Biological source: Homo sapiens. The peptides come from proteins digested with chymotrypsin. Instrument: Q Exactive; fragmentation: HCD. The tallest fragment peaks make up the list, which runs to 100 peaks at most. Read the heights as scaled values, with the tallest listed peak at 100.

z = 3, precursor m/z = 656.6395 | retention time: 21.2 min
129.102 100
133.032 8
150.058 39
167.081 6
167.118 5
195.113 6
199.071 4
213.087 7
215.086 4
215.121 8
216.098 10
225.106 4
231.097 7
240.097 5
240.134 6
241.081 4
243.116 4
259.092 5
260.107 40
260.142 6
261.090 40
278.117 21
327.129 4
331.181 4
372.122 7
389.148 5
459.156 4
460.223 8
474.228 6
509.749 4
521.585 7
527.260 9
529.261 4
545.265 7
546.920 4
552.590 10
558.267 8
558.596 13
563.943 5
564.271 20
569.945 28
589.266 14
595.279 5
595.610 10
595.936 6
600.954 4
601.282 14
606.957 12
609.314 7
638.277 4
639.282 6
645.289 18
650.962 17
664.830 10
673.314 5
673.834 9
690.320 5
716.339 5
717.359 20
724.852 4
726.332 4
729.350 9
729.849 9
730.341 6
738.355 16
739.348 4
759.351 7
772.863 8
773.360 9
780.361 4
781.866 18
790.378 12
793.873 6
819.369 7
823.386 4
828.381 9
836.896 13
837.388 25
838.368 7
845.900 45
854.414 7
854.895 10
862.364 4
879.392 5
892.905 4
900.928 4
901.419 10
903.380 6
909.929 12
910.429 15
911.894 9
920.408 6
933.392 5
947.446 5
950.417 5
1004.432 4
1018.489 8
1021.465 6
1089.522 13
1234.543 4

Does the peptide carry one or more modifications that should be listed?
No, none.

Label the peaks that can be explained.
[(150.058, "y_1"), (213.087, "internal-TE-H2O"), (216.098, "internal-SQ"), (231.097, "internal-TE"), (241.081, "internal-EE-H2O"), (243.116, "b_2-NH3"), (259.092, "internal-EE"), (260.107, "y_2-H2O"), (260.142, "b_2"), (261.090, "y_2-NH3"), (278.117, "y_2"), (331.181, "b_3"), (389.148, "y_3-NH3"), (460.223, "b_4"), (474.228, "b_8^2+"), (509.749, "b_9^2+"), (545.265, "b_10^2+"), (589.266, "b_5"), (609.314, "b_11^2+"), (650.962, "parent-NH3^3+"), (664.830, "b_12-H2O^2+"), (673.834, "b_12^2+"), (690.320, "y_12^2+"), (717.359, "b_6"), (729.350, "b_13-H2O^2+"), (729.849, "b_13-NH3^2+"), (738.355, "b_13^2+"), (772.863, "b_14-H2O^2+"), (773.360, "b_14-NH3^2+"), (781.866, "b_14^2+"), (819.369, "y_14^2+"), (836.896, "b_15-H2O^2+"), (837.388, "b_15-NH3^2+"), (845.900, "b_15^2+"), (854.895, "y_15^2+"), (862.364, "y_7-NH3"), (879.392, "y_7"), (900.928, "b_16-H2O^2+"), (901.419, "b_16-NH3^2+"), (909.929, "b_16^2+"), (910.429, "b_16^2+ iso1"), (911.894, "y_16-NH3^2+"), (920.408, "y_16^2+"), (933.392, "y_8-NH3"), (947.446, "b_8"), (950.417, "y_8"), (1004.432, "y_9-NH3"), (1018.489, "b_9"), (1021.465, "y_9"), (1089.522, "b_10")]

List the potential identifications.
KMAEEKTEAAKEESQQM
How sure: 99%

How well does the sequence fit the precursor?
Error -0.5 ppm vs. calculated m/z 656.6398.

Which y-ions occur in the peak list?
y1, y2, y7, y8, y9, y12, y14, y15 and y16.

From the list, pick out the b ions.
b2, b3, b4, b5, b6, b8, b9, b10, b11, b12, b13, b14, b15 and b16.